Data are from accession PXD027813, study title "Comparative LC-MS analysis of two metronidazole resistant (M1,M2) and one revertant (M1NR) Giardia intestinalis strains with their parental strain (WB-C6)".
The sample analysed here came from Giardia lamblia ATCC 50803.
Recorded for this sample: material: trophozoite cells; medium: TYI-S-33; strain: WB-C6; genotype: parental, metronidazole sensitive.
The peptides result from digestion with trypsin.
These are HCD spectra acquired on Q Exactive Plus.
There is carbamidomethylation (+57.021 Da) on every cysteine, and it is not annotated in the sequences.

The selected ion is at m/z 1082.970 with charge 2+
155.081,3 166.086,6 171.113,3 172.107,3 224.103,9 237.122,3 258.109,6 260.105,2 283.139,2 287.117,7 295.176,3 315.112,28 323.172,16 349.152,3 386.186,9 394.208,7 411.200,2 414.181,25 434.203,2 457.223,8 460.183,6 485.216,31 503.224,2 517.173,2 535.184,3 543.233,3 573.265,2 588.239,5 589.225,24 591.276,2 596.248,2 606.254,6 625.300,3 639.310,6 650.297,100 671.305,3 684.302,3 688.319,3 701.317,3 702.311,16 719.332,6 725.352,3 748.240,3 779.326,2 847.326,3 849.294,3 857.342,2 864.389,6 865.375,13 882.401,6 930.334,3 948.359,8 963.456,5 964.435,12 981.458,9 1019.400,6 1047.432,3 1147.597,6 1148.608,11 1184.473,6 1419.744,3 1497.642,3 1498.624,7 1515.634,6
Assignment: QESNFLYVTGCSEPGCVAF, probability 0.99
PTMs: only the fixed ones; Chemical formula: C94H137N23O32S2; Explained intensity: 68%; From protein: Xaa-Pro dipeptidase (GL50803_0017327, A8BK79); Protein positions: 40-58; Measured neutral mass: 2163.925 Da; Specificity: one end was not made by the enzyme; Stretches of unproven order: Q1-E2, S3-F5, T9-S12, P14-V17
Annotated peaks: 155.081 -> int. PG, 166.086 -> y1, 171.113 -> int. VA, 237.122 -> y2, 258.109 -> b2, 260.105 -> int. CV, 315.112 -> int. PGC, 349.152 -> int. SNF, 414.181 -> int. PGCV, 485.216 -> int. PGCVA, 588.239 -> b5-H2O, 589.225 -> b5-NH3, 606.254 -> b5, 650.297 -> y6, 701.317 -> b6-H2O, 702.311 -> b6-NH3, 719.332 -> b6, 779.326 -> y7, 864.389 -> b7-H2O, 865.375 -> b7-NH3, 882.401 -> b7, 963.456 -> b8-H2O, 964.435 -> b8-NH3, 981.458 -> b8, 1184.473 -> y11, 1497.642 -> b13-H2O, 1498.624 -> b13-NH3, 1515.634 -> b13